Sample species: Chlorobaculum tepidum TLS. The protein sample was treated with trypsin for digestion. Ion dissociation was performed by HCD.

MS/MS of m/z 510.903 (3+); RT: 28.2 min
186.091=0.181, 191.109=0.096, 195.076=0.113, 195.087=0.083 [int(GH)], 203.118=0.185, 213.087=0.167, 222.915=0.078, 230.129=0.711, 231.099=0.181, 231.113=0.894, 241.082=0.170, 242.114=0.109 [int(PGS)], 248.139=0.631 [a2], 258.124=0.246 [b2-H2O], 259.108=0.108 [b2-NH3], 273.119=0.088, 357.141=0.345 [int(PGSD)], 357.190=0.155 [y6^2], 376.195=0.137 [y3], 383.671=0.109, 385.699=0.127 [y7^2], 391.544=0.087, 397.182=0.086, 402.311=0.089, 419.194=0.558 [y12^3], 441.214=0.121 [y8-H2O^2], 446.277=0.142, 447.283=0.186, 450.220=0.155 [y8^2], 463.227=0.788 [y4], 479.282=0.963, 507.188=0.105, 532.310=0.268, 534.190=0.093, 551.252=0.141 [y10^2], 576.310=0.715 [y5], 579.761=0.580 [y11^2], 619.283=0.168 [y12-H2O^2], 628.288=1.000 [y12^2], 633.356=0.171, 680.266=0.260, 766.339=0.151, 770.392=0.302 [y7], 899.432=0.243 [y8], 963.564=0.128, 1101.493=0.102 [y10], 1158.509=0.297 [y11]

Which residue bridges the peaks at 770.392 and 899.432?
Here the gap is 129.040, a match for glutamate (E) with its residue mass of 129.043.

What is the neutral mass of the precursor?
Subtract 1.00728 from the m/z and multiply the result by 3: 1529.687 Da.

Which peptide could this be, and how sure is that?
QFPGSDEGHLSSNR - 0.99